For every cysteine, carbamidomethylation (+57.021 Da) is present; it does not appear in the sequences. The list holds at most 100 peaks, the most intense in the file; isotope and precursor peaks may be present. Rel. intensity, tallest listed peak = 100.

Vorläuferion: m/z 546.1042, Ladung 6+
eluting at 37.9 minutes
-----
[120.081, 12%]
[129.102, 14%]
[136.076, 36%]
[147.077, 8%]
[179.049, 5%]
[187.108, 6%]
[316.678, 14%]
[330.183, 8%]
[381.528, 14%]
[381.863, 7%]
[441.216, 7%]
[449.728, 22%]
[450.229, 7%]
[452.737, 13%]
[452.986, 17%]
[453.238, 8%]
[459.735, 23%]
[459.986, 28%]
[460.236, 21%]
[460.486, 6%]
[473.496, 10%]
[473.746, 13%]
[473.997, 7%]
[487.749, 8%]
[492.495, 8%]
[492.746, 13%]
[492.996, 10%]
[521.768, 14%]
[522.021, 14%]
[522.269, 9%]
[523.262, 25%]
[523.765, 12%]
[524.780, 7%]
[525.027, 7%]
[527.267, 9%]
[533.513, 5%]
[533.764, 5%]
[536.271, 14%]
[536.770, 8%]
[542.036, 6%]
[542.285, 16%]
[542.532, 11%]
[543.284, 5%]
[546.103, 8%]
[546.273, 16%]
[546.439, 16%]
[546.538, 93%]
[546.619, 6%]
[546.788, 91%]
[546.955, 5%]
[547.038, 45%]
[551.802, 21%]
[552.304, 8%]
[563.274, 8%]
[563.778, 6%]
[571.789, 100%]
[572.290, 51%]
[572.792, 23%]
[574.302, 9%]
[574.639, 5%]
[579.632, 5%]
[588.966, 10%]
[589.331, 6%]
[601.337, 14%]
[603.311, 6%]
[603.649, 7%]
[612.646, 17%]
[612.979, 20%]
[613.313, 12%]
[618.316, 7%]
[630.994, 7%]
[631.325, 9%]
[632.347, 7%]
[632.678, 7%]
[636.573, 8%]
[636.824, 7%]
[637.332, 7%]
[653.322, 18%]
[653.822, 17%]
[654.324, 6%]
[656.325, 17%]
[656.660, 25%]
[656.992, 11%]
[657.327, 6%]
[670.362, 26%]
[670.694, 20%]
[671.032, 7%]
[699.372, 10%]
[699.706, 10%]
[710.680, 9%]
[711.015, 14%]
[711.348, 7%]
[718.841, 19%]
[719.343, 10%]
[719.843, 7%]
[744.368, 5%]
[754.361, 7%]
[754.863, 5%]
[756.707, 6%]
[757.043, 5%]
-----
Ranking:
  DVRAAGCFKSNKRHHAMYPFHEERTRA (0.90)
PTMs: only the fixed ones | Chemical formula: C140H215N49O39S2 | Monoisotopic mass: 3270.5788 Da | Precursor error: +0.8 ppm | Intensity explained: 44% | Backbone bonds with an ion: 7 of 26 | Source protein: Cleavage and polyadenylation specificity factor subunit 2 (LOC113492478, A0A7E5VBS3) | Protein positions: 445-471 | Precursor neutral mass: 3270.582 Da | Residues the ladder does not order: D1-H15, H21-E22, E23-A27
Labelled peaks:
571.789	y9²⁺
572.290	y9²⁺ iso1
136.076	immonium Y
523.262	y8²⁺
656.660	b17³⁺ iso1
572.792	y9²⁺ iso2
449.728	y7²⁺
612.979	b16³⁺ iso1
718.841	y11²⁺
653.322	y10²⁺
612.646	b16³⁺
656.325	b17³⁺
653.822	y10²⁺ iso1
546.273	prec⁶⁺ iso1
546.439	prec⁶⁺ iso2
381.528	y9³⁺
711.015	b18³⁺ iso1
316.678	y5²⁺
120.081	immonium F
523.765	y8²⁺ iso1
613.313	b16³⁺ iso2
656.992	b17³⁺ iso2
719.343	y11²⁺ iso1
588.966	b15³⁺
710.680	b18³⁺
563.274	y9-NH3²⁺
546.103	prec⁶⁺
719.843	y11²⁺ iso2
711.348	b18³⁺ iso2
450.229	y7²⁺ iso1
754.361	y12²⁺
381.863	y9³⁺ iso1
441.216	y7-NH3²⁺
632.347	y5
187.108	a2
654.324	y10²⁺ iso2
657.327	b17³⁺ iso3
563.778	y9-NH3²⁺ iso1
754.863	y12²⁺ iso1
744.368	y6-NH3

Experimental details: Organism of origin: Trichoplusia ni. Experimental condition: strain: High Five cells; material: purified recombinant human UBR4/KCMF1/CALM1 complex with copurified insect proteins; extract: HisTrap affinity and size-exclusion purification. The peptides result from digestion with Asp-N. Instrument used: Orbitrap Exploris 480. Fragmentation used: HCD.